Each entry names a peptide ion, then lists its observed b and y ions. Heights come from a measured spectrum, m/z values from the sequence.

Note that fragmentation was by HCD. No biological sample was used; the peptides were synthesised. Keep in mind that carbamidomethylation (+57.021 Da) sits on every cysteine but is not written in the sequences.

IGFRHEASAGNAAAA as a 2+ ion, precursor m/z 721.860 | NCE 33
161.092; 40 <y2>
406.214; 40 <b7^2>
449.730; 50 <b8^2>
474.282; 20 <b4>
485.249; 70 <b9^2>
513.759; 160 <b10^2>
570.781; 770 <b11^2>
606.299; 1000 <b12^2>
611.341; 20 <b5>
641.818; 340 <b13^2>
677.337; 90 <b14^2>
740.384; 60 <b6>
811.421; 50 <b7>
898.453; 40 <b8>
969.490; 50 <b9>
1026.512; 60 <b10>
1140.554; 40 <b11>
1211.592; 20 <b12>
1282.629; 30 <b13>

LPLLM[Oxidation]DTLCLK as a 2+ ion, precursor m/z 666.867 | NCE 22
147.113; 70 <y1>
211.144; 150 <b2>
260.197; 50 <y2>
324.228; 170 <b3>
420.228; 60 <y3>
437.312; 90 <b4>
505.256; 20 <y8^2>
533.312; 30 <y4>
561.799; 130 <y9^2>
584.348; 50 <b5>
610.325; 1000 <y10^2>
634.359; 100 <y5>
699.375; 70 <b6>
749.386; 90 <y6>
800.422; 20 <b7>
896.422; 190 <y7>
913.506; 30 <b8>
1009.506; 170 <y8>
1073.537; 40 <b9>
1122.590; 150 <y9>
1186.621; 50 <b10>
1219.642; 30 <y10>

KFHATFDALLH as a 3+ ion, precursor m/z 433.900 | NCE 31
156.077; 1000 <y1>
207.118; 40 <b3^2>
242.637; 20 <b4^2>
269.161; 320 <y2>
293.161; 70 <b5^2>
358.192; 30 <y6^2>
366.695; 20 <b6^2>
382.245; 100 <y3>
413.230; 150 <b3>
424.208; 60 <b7^2>
453.282; 150 <y4>
459.727; 40 <b8^2>
484.267; 70 <b4>
512.764; 10 <y9^2>
516.269; 10 <b9^2>
568.309; 250 <y5>
585.314; 50 <b5>
586.298; 30 <y10^2>
715.377; 80 <y6>
816.425; 20 <y7>
847.410; 10 <b7>
918.447; 40 <b8>
1031.531; 20 <b9>